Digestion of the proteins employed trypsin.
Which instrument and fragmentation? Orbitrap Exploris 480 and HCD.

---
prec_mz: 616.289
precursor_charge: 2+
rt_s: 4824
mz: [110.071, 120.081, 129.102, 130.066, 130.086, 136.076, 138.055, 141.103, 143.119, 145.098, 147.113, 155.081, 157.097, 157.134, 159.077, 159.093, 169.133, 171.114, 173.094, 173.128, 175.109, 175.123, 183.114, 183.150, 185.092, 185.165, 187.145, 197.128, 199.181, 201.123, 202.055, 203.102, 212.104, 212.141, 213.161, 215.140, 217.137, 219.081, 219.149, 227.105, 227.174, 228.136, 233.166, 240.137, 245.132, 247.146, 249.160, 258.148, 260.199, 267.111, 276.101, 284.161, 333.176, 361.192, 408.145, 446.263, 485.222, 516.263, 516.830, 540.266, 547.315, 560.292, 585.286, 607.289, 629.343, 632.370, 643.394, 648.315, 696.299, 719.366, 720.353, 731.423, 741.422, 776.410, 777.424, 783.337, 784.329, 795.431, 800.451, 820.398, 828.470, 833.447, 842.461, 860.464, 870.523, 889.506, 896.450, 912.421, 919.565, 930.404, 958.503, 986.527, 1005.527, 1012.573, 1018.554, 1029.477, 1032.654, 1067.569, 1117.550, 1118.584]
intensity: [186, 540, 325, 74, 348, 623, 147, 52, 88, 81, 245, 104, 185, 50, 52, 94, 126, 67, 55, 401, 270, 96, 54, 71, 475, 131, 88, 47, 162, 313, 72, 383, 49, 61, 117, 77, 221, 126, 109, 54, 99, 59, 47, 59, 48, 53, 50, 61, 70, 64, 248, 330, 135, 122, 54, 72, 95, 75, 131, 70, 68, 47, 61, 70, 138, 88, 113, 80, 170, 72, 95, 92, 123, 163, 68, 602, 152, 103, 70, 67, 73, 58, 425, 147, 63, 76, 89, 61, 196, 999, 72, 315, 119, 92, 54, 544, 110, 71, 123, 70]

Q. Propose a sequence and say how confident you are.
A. TTVFSC(mmts)TLGEK (near certain)

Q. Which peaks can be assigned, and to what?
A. 120.08 -> Imm-F; 129.10 -> y1-18; 130.09 -> y1-17; 147.11 -> y1; 175.11 -> a2; 185.09 -> b2-18; 203.10 -> b2; 258.15 -> y2-18; 284.16 -> b3-18; 333.18 -> y3; 446.26 -> y4; 696.30 -> y6; 783.34 -> y7; 930.40 -> y8; 1029.48 -> y9